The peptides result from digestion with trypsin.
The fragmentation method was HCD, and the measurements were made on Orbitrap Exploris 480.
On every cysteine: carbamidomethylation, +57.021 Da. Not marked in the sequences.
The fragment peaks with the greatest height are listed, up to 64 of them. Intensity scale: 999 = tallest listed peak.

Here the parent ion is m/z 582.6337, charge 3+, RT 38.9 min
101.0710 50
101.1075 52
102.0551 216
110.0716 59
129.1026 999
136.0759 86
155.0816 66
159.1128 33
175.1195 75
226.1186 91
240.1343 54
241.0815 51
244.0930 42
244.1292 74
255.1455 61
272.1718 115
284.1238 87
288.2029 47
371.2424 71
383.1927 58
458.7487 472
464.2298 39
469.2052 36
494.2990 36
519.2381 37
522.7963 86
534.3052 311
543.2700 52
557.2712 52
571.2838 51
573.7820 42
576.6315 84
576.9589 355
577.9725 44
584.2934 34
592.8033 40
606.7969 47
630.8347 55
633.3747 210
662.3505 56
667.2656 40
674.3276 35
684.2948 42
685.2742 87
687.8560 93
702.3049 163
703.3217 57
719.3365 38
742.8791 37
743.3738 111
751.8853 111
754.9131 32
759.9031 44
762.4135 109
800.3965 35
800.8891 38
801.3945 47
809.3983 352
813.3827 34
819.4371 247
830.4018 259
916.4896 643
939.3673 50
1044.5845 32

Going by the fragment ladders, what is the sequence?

A neutral mass of 1744.879 Da follows from the precursor at m/z 582.6337 with charge 3+.

The y-ion series, read from the C-terminus, with a start of 19.018 (water plus a proton):
y1 175.1195: +156.1017 = R
y2 272.1718: +97.0523 = P
y3 371.2424: +99.0706 = V
y4 534.3052: +163.0628 = Y
y5 633.3747: +99.0695 = V
y6 762.4135: +129.0388 = E
y7 819.4371: +57.0236 = G
y8 916.4896: +97.0525 = P
y9 1044.5845: +128.0949 = K
From the final y ion to the full peptide (MH+): 701.30 = unidentified residues

b ladder, read from the N-terminal end, beginning with a proton (1.007):
b2 244.1292: +243.1219 = perhaps D + K, or R + S (order unknown)
b ion 702.3049: +458.1757 = unidentified residues
b ion 830.4018: +128.0969 = K

Together the steps give (243.1219 Da)(458.1757 Da)KPGEVYVPR, with each open stretch written as its mass.

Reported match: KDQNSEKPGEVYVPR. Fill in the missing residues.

The gap of 243.1219 is KD, calculated 243.122.
The gap of 458.1757 is QNSE, calculated 458.176.
Its calculated mass is 1744.874 Da, and the precursor gives 1744.879.

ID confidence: firm, 99%
Interpreted peaks: Q immonium (101.0710) | a1 (101.1075) | E immonium (102.0551) | Y immonium (136.0759) | int PG (155.0816) | y1 (175.1195) | b2-18 (226.1186) | int DQ (244.0930) | b2 (244.1292) | y2-17 (255.1455) | y2 (272.1718) | int PGE (284.1238) | y3 (371.2424) | int PGEV (383.1927) | y8^2 (458.7487) | b8^2 (464.2298) | b4-17 (469.2052) | y9^2 (522.7963) | y4 (534.3052) | parent-18^3 (576.6315) | parent-17^3 (576.9589) | b11^2 (606.7969) | y11^2 (630.8347) | y5 (633.3747) | b6-18 (684.2948) | b6-17 (685.2742) | y12^2 (687.8560) | b6 (702.3049) | y13-18^2 (742.8791) | y13-17^2 (743.3738) | y13^2 (751.8853) | y6 (762.4135) | y14-18^2 (800.3965) | y14-17^2 (800.8891) | y14-17^2 M+1 (801.3945) | y14^2 (809.3983) | b7-17 (813.3827) | y7 (819.4371) | b7 (830.4018) | y8 (916.4896) | y9 (1044.5845)